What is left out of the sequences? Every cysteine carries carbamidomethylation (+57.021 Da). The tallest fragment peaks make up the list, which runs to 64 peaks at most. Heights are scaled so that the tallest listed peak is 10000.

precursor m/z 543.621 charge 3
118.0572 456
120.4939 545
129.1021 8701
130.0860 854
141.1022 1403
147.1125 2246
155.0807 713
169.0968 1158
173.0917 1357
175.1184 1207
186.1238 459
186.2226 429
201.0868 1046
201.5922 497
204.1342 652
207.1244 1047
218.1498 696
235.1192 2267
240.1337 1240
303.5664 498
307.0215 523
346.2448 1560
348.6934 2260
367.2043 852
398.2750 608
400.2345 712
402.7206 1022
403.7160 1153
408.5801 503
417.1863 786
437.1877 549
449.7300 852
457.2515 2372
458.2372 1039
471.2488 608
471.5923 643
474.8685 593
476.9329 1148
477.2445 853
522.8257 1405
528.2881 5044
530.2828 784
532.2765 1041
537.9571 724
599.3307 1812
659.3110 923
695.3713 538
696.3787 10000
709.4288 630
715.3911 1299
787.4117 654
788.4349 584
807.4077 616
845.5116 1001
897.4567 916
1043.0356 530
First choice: EAPHLEKQPAAGPQR
Reliability: almost certain
Formula: C70H113N23O22 | Matched intensity: 52% | Backbone bonds with an ion: 7 of 14 | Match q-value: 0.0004 | Protein's organism: Homo sapiens | Precursor neutral mass: 1627.841 Da | Residues the ladder does not order: E1-A2, P3-Q8, P13-Q14
What each peak is: 141.1022 AP-CO internal; 155.0807 GP internal; 169.0968 AP internal; 173.0917 a(2); 175.1184 y(1); 201.0868 b(2); 207.1244 PH-CO internal; 235.1192 PH internal; 240.1337 PAA internal; 348.6934 y(7)²⁺; 400.2345 y(3); 417.1863 b(4)-H2O; 457.2515 y(4); 458.2372 b(8)-H2O²⁺; 477.2445 PHLE internal; 528.2881 y(5); 599.3307 y(6); 659.3110 b(6)-H2O; 696.3787 y(7); 787.4117 b(7)-H2O; 807.4077 y(8)-NH3

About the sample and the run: The study's record names Homo sapiens and Mus musculus. The digestion used trypsin. The instrument in this experiment was Q Exactive.